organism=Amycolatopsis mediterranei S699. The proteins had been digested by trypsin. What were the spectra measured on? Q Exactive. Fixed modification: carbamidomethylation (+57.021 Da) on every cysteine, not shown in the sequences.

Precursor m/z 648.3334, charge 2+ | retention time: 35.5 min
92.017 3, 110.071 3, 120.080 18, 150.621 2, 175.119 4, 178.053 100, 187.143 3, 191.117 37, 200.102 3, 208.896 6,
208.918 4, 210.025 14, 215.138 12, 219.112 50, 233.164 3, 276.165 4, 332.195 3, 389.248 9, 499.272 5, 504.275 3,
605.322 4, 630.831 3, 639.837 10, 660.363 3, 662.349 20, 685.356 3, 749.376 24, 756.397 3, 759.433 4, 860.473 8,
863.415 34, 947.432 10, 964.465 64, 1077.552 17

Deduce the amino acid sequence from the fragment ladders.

Precursor m/z 648.3334, charge 2+, neutral mass 1294.652 Da.

y fragments, read from the C-terminus, starting with one water and one proton (19.018):
y1 175.119: +156.101 = R
y2 276.165: +101.046 = T
y3 389.248: +113.083 = L/I
y4 504.275: +115.027 = D
y5 605.322: +101.047 = T
y6 662.349: +57.027 = G
y7 749.376: +87.027 = S
y8 863.415: +114.039 = N
y9 964.465: +101.050 = T
y10 1077.552: +113.087 = L/I
MH+ minus the last y ion: 218.11 = maybe A + F; order not shown

Series: b; read from: N-terminus; start: a proton (1.007):
b2 219.112: +218.105 = maybe A + F; order not shown
b3 332.195: +113.083 = L/I

Together the steps give <gap 218.105>LTNSGTDLTR, with each open stretch written as its mass. Mass does not tell L from I, so L stands for either.

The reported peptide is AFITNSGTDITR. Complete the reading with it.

AF accounts for the 218.105 gap (calc. 218.106).
Calculated mass 1294.652 Da; observed 1294.652 Da.

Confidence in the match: firm
Peaks accounted for: 120.080 imm. F | 175.119 y1 | 187.143 int(IT-28) | 191.117 a2 | 215.138 int(IT) | 219.112 b2 | 276.165 y2 | 332.195 b3 | 389.248 y3 | 504.275 y4 | 605.322 y5 | 662.349 y6 | 749.376 y7 | 863.415 y8 | 947.432 y9-17 | 964.465 y9 | 1077.552 y10